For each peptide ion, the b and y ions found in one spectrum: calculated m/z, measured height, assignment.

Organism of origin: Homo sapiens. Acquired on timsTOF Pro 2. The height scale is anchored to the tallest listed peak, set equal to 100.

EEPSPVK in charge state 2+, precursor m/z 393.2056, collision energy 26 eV
246.181 (24.8) "y(2)"
259.092 (7.3) "b(2)"
343.234 (61.4) "y(3)"
356.145 (20.0) "b(3)"
430.266 (39.2) "y(4)"
527.319 (100.0) "y(5)"
656.361 (16.6) "y(6)"

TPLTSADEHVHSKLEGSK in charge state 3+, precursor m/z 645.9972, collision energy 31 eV
312.192 (73.2) "b(3)"
413.239 (77.9) "b(4)"
420.209 (95.4) "y(4)"
443.243 (66.3) "y(8)^2"
476.722 (87.2) "b(9)^2"
561.307 (80.2) "y(10)^2"
625.828 (100.0) "y(11)^2"
683.341 (43.0) "y(12)^2"
718.860 (58.2) "y(13)^2"
748.420 (52.3) "y(7)"
762.376 (100.0) "y(14)^2"
812.900 (86.0) "y(15)^2"
823.413 (53.5) "b(15)^2"
869.442 (50.0) "y(16)^2"
885.479 (54.6) "y(8)"
917.968 (83.7) "y(17)^2"
984.547 (50.0) "y(9)"

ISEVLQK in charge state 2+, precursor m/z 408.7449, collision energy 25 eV
201.123 (3.0) "b(2)"
275.171 (4.2) "y(2)"
330.166 (1.9) "b(3)"
388.255 (5.0) "y(3)"
429.234 (5.0) "b(4)"
487.324 (8.6) "y(4)"
542.318 (3.1) "b(5)"
616.366 (28.8) "y(5)"
670.377 (2.1) "b(6)"
703.398 (100.0) "y(6)"

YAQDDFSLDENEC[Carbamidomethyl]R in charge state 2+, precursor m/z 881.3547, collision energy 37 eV
335.150 (43.5) "y(2)"
363.166 (19.0) "b(3)"
464.192 (48.3) "y(3)"
478.193 (24.5) "b(4)"
578.235 (51.0) "y(4)"
593.220 (50.3) "b(5)"
707.278 (67.3) "y(5)"
740.289 (60.5) "b(6)"
822.305 (100.0) "y(6)"
827.321 (49.0) "b(7)"
935.389 (56.4) "y(7)"
940.405 (40.8) "b(8)"
1022.421 (53.1) "y(8)"
1055.432 (14.3) "b(9)"
1169.489 (17.7) "y(9)"
1184.474 (6.8) "b(10)"
1284.516 (14.3) "y(10)"
1298.517 (21.1) "b(11)"
1399.543 (33.3) "y(11)"
1527.602 (47.6) "y(12)"
1587.590 (22.4) "b(13)"